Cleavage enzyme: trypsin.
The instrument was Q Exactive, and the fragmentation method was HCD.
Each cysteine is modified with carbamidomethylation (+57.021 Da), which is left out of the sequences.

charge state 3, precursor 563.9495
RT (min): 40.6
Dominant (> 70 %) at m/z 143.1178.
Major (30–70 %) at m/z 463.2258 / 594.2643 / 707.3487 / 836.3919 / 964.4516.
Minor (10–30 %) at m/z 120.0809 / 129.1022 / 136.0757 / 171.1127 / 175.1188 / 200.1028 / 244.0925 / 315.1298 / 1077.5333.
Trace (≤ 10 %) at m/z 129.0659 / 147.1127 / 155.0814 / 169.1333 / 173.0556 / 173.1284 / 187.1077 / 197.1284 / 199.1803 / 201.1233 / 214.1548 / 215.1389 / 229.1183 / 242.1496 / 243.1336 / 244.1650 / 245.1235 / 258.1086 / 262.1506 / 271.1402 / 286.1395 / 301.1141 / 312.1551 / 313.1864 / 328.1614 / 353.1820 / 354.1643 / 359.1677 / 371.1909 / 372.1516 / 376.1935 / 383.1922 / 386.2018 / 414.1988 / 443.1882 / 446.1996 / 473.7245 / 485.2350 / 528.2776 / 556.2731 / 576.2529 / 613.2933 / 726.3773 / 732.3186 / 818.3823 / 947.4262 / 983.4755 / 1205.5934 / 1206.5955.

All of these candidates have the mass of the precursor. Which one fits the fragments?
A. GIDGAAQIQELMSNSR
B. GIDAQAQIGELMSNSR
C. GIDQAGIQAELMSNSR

A, peptide GIDGAAQIQELMSNSR.

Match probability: 99%
Peak labels:
143.1178,a2
463.2258,y4
594.2643,y5
836.3919,y7
707.3487,y6
964.4516,y8
171.1127,b2
244.0925,internal DGA
200.1028,internal AQ
1077.5333,y9
315.1298,internal DGAA
175.1188,y1
262.1506,y2
947.4262,y8-NH3
173.0556,internal DG
376.1935,y3
286.1395,b3
242.1496,internal QI
258.1086,internal QE
485.2350,b6
371.1909,internal IQE
613.2933,b7
473.7245,y8-H2O^2+
215.1389,internal EL-CO
983.4755,b10
414.1988,b5
353.1820,internal IQE-H2O
201.1233,internal ID-CO
328.1614,internal GAAQ
313.1864,internal AQI
129.0659,internal GA
214.1548,internal QI-CO
818.3823,y7-H2O
271.1402,internal AAQ
359.1677,y3-NH3
386.2018,a5
245.1235,y2-NH3
726.3773,b8
229.1183,internal ID
1205.5934,y10
446.1996,y4-NH3
576.2529,y5-H2O
243.1336,internal EL